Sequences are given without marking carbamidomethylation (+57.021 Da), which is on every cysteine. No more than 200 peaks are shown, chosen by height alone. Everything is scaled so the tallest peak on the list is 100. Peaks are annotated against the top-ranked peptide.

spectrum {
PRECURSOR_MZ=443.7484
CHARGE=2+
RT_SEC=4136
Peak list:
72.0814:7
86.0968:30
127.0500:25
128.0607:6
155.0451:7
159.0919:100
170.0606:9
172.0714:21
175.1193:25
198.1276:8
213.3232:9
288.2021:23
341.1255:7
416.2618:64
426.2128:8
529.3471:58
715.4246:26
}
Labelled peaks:
* 175.1193 = y(1) +R
* 288.2021 = y(2) +I
* 416.2618 = y(3) +Q
* 529.3471 = y(4) +L
* 715.4246 = y(5) +W
* 172.0714 = b(2) +GN
* 155.0451 = b(2)-NH3
* 341.1255 = b(3)-NH3
* 86.0968 = imm. L/I
* 159.0919 = imm. W
Putative peptide: GNWLQIR
Match confidence: very high
Mods: none
Explained intensity: 84%
Backbone bonds with an ion: 5 of 6
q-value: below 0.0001

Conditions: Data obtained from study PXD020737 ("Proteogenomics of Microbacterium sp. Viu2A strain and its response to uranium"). Species: Microbacterium sp. Sample details: strain: Viu2A. The protease here was trypsin. Measurements were performed with Q Exactive HF as the instrument.